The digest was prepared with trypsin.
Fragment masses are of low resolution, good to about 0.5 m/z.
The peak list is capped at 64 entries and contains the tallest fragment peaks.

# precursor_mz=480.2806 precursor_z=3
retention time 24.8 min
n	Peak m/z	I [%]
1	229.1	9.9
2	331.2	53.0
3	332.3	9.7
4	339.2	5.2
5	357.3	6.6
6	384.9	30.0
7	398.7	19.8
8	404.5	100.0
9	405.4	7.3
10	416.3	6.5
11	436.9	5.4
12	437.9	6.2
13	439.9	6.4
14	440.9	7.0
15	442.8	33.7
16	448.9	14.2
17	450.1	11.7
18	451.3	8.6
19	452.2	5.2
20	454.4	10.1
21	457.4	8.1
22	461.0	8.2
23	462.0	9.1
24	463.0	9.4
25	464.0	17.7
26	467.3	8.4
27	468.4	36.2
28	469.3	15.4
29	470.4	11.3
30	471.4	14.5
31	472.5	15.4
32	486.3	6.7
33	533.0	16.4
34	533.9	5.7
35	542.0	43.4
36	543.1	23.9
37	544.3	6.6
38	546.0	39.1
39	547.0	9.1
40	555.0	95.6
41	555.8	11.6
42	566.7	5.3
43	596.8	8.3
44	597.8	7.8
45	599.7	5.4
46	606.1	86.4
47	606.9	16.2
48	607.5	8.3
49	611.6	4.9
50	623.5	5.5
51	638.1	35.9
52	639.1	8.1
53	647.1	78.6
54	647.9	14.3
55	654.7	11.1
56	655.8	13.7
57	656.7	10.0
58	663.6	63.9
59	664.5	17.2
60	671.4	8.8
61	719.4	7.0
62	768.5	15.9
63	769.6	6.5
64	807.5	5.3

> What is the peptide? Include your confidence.
IDKEGKPKPDLAK, near certain, 99%

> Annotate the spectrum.
331.2 is y3 +LAK, 542.0 is y10 2+, 606.1 is y11 2+ +K, 404.5 is y11 3+, 663.6 is y12 2+ +D, 442.8 is y12 3+, 229.1 is b2 +ID, 357.3 is b3 +K, 486.3 is b4 +E, 555.0 is b10 2+, 611.6 is b11 2+ +L, 647.1 is b12 2+ +A, 339.2 is b3-H2O, 546.0 is b10-H2O 2+, 384.9 is y7 2+ or b7 2+, 448.9 is y8 2+ or b8 2+, 671.4 is y6 or b6, 768.5 is y7 or b7

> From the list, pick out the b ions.
b2, b3, b4, b10, b11 and b12.

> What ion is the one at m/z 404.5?
m/z 404.5, ion y11 3+, the last 11 residues (KEGKPKPDLAK), charge 3+.

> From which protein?
ABC transporter substrate-binding protein (AX245_04435, A0A076YUJ2, Streptococcus agalactiae), residues 77 to 89 (other genes whose proteins hold it: 1).